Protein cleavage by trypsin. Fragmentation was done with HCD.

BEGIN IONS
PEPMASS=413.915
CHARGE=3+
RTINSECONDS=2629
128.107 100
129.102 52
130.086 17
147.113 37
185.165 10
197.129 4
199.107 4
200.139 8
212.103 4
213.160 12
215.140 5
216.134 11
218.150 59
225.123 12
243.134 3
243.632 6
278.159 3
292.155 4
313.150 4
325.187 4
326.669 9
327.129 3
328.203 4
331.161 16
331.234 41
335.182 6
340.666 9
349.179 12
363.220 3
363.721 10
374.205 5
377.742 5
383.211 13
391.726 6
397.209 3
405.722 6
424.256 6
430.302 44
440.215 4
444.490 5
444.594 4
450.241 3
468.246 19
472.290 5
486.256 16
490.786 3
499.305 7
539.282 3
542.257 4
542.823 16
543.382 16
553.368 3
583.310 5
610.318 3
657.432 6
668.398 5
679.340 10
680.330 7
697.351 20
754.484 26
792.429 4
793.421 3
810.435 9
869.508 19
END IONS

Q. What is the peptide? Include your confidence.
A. (ac)-LSKDPNIVIAK 99%

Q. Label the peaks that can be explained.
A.
128.11 a1
129.10 y1-H2O
130.09 y1-NH3
147.11 y1
185.17 internal-IV-CO
200.14 y2-H2O
212.10 internal-PN
213.16 internal-IV
215.14 a2
216.13 internal-SK
218.15 y2
225.12 b2-H2O
243.13 b2
243.63 b4(2+)
292.16 b5(2+)
313.15 internal-SKD-H2O
325.19 internal-PNI
327.13 internal-DPN
331.16 internal-SKD
331.23 y3
340.67 b6-NH3(2+)
349.18 b6(2+)
377.74 y7(2+)
397.21 b7-NH3(2+)
405.72 b7(2+)
424.26 internal-PNIV
430.30 y4
440.22 internal-DPNI
468.25 b4-H2O
486.26 b4
490.79 y9-NH3(2+)
499.31 y9(2+)
542.82 y10(2+)
543.38 y5
583.31 b5
657.43 y6
679.34 b6-H2O
680.33 b6-NH3
697.35 b6
754.48 y7
792.43 b7-H2O
810.44 b7
869.51 y8

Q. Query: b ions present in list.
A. b2, b4, b5, b6 and b7.

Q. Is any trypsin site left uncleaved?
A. Number missed: 1, directly after K3.

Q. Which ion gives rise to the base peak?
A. It is a1 at m/z 128.107: the first residue (L), charge 1+, minus CO.